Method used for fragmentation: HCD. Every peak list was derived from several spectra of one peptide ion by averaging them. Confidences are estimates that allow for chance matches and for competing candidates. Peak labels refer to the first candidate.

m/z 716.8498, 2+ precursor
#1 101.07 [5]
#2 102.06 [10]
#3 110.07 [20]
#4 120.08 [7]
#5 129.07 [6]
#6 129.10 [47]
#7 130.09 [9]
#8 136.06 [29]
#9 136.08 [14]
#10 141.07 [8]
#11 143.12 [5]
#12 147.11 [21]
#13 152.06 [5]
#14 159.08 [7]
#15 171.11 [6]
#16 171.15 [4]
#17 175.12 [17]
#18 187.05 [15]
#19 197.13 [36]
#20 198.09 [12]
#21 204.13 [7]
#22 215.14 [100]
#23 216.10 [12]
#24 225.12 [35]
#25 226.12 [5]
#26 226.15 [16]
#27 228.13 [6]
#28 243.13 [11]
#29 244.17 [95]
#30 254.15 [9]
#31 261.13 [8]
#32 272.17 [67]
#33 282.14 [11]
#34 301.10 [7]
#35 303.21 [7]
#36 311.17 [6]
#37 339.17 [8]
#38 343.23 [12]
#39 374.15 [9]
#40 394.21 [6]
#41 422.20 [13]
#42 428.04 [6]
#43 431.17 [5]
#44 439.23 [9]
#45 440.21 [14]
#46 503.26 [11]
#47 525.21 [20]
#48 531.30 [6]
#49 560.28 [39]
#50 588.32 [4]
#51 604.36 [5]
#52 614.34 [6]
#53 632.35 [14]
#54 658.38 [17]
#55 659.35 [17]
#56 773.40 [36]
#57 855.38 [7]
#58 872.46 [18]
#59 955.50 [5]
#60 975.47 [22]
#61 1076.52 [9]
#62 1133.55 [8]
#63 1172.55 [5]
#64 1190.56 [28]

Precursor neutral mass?
M = (m/z − 1.00728) × 2 = 1431.685 Da.

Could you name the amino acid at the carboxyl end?
Lysine, written K.

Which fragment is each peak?
147.11  y1+
244.17  y2+
343.23  y3+
503.26  y4+
560.28  y5+
659.35  y6+
773.40  y7+
872.46  y8+
975.47  y9+
1076.52  y10+
1133.55  y11+
1190.56  y12+
243.13  b2+
129.10  y1-H2O+
130.09  y1-NH3+
226.15  y2-H2O+
225.12  b2-H2O+
282.14  b3-H2O+
339.17  b4-H2O+
440.21  b5-H2O+
102.06  a1+
215.14  a2+
141.07  int GT-H2O
143.12  int LG-CO
159.08  int GT
171.11  int LG
197.13  int VP
198.09  int GGT-H2O
216.10  int GGT
228.13  int LGG
431.17  int NVGC(+57.02)

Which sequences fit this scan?
ELGGTCVNVGC(+57.02)VPK
Confidence in the match: secure
Next best: none in contention